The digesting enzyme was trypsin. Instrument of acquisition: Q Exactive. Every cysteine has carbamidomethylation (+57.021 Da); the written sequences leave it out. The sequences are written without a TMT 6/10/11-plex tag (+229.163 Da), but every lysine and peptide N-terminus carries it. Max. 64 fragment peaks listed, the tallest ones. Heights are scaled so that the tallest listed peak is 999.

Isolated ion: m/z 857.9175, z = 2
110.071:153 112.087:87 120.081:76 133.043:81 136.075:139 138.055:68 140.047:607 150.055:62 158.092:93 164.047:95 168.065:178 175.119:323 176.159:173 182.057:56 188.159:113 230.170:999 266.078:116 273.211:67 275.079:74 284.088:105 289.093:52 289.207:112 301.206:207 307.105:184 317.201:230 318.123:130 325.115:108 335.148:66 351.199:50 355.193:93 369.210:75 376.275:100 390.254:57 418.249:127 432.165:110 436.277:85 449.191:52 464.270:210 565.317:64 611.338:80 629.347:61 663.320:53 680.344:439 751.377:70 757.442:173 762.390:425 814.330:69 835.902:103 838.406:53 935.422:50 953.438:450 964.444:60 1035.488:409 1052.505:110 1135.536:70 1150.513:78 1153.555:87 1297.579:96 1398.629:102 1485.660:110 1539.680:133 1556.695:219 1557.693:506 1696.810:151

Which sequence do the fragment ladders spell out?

The precursor ion at m/z 857.9175 carries charge 2+, so its neutral mass is 1713.820 Da.

y ions in order from the C-terminus, measured from water plus a proton (19.018):
y1 175.119: +156.101 = R
y2 335.148: +160.029 = C(+57.02)
y3 449.191: +114.043 = N
y5 663.320: +214.129 = possibly L/I + T (order not shown)
y6 762.390: +99.070 = V
y8 964.444: +202.054 = possibly D + S (order not shown)
y9 1035.488: +71.044 = A
y10 1150.513: +115.025 = D
y11 1297.579: +147.066 = F
y12 1398.629: +101.050 = T
End of the y ladder to MH+: 316.20 = S with the terminal +229.16

b series (read from the N-terminus; start 1.007, a proton):
b1 317.201: +316.194 = S with the terminal +229.16
b2 418.249: +101.048 = T
b3 565.317: +147.068 = F
b4 680.344: +115.027 = D
b5 751.377: +71.033 = A
b6 838.406: +87.029 = S
b7 953.438: +115.032 = D
b8 1052.505: +99.067 = V
b9 1153.555: +101.050 = T

Across the two ladders, b 1153.555 to the complement of y 449.191: 113.09 = L/I

matched_peptide = STFDASDVTLNCR; calculated_mass = 1713.819 Da. Telling L from I takes more than these masses.

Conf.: almost certain
Fragment annotation: 175.12 = y1 +R | 335.15 = y2 +C | 449.19 = y3 +N | 663.32 = y5 +TL | 762.39 = y6 +V | 964.44 = y8 +SD | 1035.49 = y9 +A | 1150.51 = y10 +D | 1297.58 = y11 +F | 1398.63 = y12 +T | 317.20 = b1 +S | 418.25 = b2 +T | 565.32 = b3 +F | 680.34 = b4 +D | 751.38 = b5 +A | 838.41 = b6 +S | 953.44 = b7 +D | 1052.51 = b8 +V | 1153.56 = b9 +T | 158.09 = y1-NH3 | 318.12 = y2-NH3 | 432.17 = y3-NH3 | 935.42 = b7-H2O | 1135.54 = b9-H2O | 289.21 = a1 | 390.25 = a2 | 275.08 = int. NC | 112.09 = R-NH3 immonium | 120.08 = F immonium | 133.04 = C(cam) immonium | 230.17 = whole tag